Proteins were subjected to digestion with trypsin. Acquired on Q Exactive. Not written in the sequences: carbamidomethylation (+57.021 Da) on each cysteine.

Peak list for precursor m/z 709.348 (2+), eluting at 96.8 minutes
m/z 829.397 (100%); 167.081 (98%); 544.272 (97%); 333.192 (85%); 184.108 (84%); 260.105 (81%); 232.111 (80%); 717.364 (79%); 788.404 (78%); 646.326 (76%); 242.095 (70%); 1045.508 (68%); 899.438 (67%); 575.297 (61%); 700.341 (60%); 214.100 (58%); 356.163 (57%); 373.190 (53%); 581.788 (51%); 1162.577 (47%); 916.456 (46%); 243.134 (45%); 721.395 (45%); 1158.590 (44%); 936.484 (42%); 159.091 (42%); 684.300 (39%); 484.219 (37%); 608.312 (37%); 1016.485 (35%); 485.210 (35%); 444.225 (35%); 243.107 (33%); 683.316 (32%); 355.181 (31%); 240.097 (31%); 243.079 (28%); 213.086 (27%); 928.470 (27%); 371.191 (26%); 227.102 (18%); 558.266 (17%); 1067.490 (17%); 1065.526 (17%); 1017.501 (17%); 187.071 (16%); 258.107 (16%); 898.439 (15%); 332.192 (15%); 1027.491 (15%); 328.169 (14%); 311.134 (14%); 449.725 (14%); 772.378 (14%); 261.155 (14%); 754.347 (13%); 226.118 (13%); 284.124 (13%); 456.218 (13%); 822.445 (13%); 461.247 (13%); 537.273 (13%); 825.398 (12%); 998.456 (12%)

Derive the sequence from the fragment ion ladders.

Since the precursor at m/z 709.348 has charge 2+, its neutral mass is 1416.681 Da.

y ladder, starting at 19.018 for water plus a proton, read from the C-terminus:
y2 333.192: +314.174 = a gap (could be K + W, in either order)
y3 461.247: +128.055 = Q
y4 575.297: +114.050 = N
y5 646.326: +71.029 = A
y6 717.364: +71.038 = A
y7 788.404: +71.040 = A
y8 916.456: +128.052 = Q
y9 1045.508: +129.052 = E
y10 1158.590: +113.082 = L/I
Final y -> MH+: 259.10 = a gap (could be C(+57.02) + V, or M + Q, in either order)

Reading the b ions from the N-terminus, with a proton (1.007) as the start:
b2 260.105: +259.098 = a gap (could be C(+57.02) + V, or M + Q, in either order)
b3 373.190: +113.085 = L/I
b? 772.378: +399.188 = a gap (residues unknown)

These singly charged ions give only part of the sequence: <gap 259.098>LEQAAANQ<gap 314.174>. Any L could be I.

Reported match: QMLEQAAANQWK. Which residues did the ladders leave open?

- QM: calculated 259.099, observed 259.098
- WK: calculated 314.174, observed 314.174
The peptide's calculated mass is 1416.682 Da.

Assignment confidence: near certain
Ions assigned:
159.091,imm W
232.111,a2
240.097,EQ-H2O internal
242.095,b2-H2O
243.079,b2-NH3
243.107,NQ internal
243.134,LE internal
258.107,EQ internal
260.105,b2
333.192,y2
355.181,b3-H2O
356.163,b3-NH3
371.191,LEQ internal
373.190,b3
444.225,y3-NH3
461.247,y3
484.219,b4-H2O
485.210,b4-NH3
558.266,y4-NH3
575.297,y4
646.326,y5
683.316,b6-H2O
684.300,b6-NH3
700.341,p-H2O^2
717.364,y6
754.347,b7-H2O
772.378,b7
788.404,y7
825.398,b8-H2O
899.438,y8-NH3
916.456,y8
1027.491,y9-H2O
1045.508,y9
1067.490,b10-H2O
1158.590,y10